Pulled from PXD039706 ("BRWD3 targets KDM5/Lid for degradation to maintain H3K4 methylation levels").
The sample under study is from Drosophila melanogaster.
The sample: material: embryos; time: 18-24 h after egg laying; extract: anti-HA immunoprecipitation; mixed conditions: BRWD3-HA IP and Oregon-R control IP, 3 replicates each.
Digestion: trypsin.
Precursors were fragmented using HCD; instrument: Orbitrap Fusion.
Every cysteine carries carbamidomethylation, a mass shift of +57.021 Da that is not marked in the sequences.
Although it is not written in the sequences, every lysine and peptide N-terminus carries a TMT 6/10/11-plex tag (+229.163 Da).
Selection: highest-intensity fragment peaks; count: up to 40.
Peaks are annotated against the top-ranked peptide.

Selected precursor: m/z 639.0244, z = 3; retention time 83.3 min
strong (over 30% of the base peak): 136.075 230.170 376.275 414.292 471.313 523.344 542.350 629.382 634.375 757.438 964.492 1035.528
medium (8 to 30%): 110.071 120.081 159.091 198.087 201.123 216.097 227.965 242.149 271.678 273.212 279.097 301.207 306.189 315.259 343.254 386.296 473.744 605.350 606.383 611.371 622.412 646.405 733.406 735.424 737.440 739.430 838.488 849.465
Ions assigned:
- 120.081: imm. F
- 136.075: imm. Y
- 198.087: internal TN-H2O
- 216.097: internal TN
- 230.170: tag ion
- 315.259: a1
- 343.254: b1
- 376.275: y1
- 471.313: b2
- 523.344: y2
- 606.383: a3
- 622.412: y3
- 634.375: b3
- 735.424: b4
- 737.440: y4
- 838.488: y5
- 849.465: b5
- 964.492: b6
ID: LQYTNDLTDVFK - firm
Formula: C82[13C]8H141N17[15N]2O26
Error: +0.5 ppm
Matched intensity: 56%
Backbone bonds with an ion: 11 of 11
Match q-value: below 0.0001
Protein match: Uninflatable, isoform C (uif, E1JHA6)
Species: Drosophila melanogaster
Measured neutral mass: 1914.051 Da
Order taken from the database: none